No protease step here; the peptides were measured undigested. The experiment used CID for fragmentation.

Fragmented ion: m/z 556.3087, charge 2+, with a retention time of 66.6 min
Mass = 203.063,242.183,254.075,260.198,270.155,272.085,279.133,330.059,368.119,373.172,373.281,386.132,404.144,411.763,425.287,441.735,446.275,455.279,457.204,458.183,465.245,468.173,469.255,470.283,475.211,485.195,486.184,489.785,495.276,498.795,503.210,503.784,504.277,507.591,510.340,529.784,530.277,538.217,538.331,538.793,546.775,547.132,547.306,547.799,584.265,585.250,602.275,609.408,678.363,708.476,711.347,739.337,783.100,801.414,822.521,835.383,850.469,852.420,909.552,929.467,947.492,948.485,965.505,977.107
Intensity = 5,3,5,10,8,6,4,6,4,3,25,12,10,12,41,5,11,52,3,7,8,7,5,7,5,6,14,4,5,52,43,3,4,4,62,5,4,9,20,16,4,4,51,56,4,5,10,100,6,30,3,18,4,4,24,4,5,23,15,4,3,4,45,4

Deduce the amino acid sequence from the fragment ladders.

The precursor, m/z 556.3087 with charge state 2+, has neutral mass 1110.603 Da.

The y-ion series, read from the C-terminus, with a start of 19.018 (water plus a proton):
y2 260.198: +241.180 = tentatively K + L/I, order unknown
y3 373.281: +113.083 = L/I
y4 510.340: +137.059 = H
y5 609.408: +99.068 = V
y6 708.476: +99.068 = V
y7 822.521: +114.045 = N
y8 909.552: +87.031 = S
From the last y ion to the intact peptide (MH+): 202.06 = tentatively A + M, or C + V, or D + S, order unknown

Start at 1.007 (a proton) and follow the b series from the N-terminus:
b ion 404.144: +403.137 = an unresolved gap
b ion 503.210: +99.066 = V
b ion 602.275: +99.065 = V
b ion 739.337: +137.062 = H
b ion 852.420: +113.083 = L/I
b ion 965.505: +113.085 = L/I
What remains between the final b ion and the whole peptide (MH+, less water)? 128.09 = K

These singly charged ions give only part of the sequence: {202.06}SNVVHLLK. L is written for L/I.

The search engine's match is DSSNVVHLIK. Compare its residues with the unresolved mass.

DS accounts for the 202.06 gap (calc. 202.059).
Total: 1110.603 Da calculated, 1110.603 Da from the precursor.

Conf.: confident, 99%
Fragment assignments:
mz,ion
260.198,y2
373.281,y3
510.340,y4
609.408,y5
708.476,y6
822.521,y7
411.763,y7²⁺
909.552,y8
455.279,y8²⁺
498.795,y9²⁺
404.144,b4
503.210,b5
602.275,b6
739.337,b7
852.420,b8
965.505,b9
446.275,y8-H2O²⁺
489.785,y9-H2O²⁺
272.085,b3-H2O
386.132,b4-H2O
485.195,b5-H2O
486.184,b5-NH3
584.265,b6-H2O
585.250,b6-NH3
947.492,b9-H2O
948.485,b9-NH3
475.211,a5
711.347,a7
547.306,p-H2O²⁺
547.799,p-NH3²⁺